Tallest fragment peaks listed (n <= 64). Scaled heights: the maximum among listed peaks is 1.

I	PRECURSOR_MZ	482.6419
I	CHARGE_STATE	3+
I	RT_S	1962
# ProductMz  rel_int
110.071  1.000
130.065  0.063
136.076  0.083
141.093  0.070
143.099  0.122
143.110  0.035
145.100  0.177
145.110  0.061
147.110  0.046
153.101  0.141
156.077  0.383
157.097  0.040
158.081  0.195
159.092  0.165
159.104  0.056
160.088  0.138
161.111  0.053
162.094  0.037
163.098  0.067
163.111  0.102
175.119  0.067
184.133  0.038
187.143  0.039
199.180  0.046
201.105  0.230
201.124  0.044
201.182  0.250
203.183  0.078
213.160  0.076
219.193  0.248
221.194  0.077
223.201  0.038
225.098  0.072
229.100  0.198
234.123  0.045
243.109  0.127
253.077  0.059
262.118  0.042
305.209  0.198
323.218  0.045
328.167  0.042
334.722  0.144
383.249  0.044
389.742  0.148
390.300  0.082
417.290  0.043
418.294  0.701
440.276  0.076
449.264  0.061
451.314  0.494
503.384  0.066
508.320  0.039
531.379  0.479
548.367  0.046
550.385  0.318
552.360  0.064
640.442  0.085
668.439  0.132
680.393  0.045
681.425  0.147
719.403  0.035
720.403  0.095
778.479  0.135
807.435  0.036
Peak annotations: 451.314 = y1 +K[+304.2054]; 550.385 = y2 +V; 681.425 = y3 +M; 778.479 = y4 +P; 389.742 = y4 2+; 418.294 = b1 +[+304.2054]-L; 531.379 = b2 +I; 668.439 = b3 +H; 334.722 = b3 2+; 383.249 = b4 2+ +P; 390.300 = a1; 503.384 = a2; 640.442 = a3; 201.105 = internal PM-CO; 229.100 = internal PM; 328.167 = internal PMV; 110.071 = imm. H; 305.209 = whole tag
Best match: [+304.2054]-LIHPMVK[+304.2054]
Confidence in the match: secure
Elemental formula: C53[13C]14H116N16[15N]2O14S
Precursor mass error: -0.7 ppm
Explained intensity: 54%
Backbone bonds with an ion: 6 of 6
From protein: NADH-ubiquinone oxidoreductase 75 kDa subunit, mitochondrial (C7M84_016367, A0A423SNE0)
Protein positions: 186-192

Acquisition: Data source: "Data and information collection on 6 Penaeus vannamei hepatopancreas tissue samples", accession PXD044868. In terms of species, the sample is from Penaeus vannamei. Recorded for this sample: material: hepatopancreas; treatment: white spot syndrome virus infection; time: 12 h post infection. The peptides result from digestion with trypsin. Mass spectrometer used: Q Exactive HF.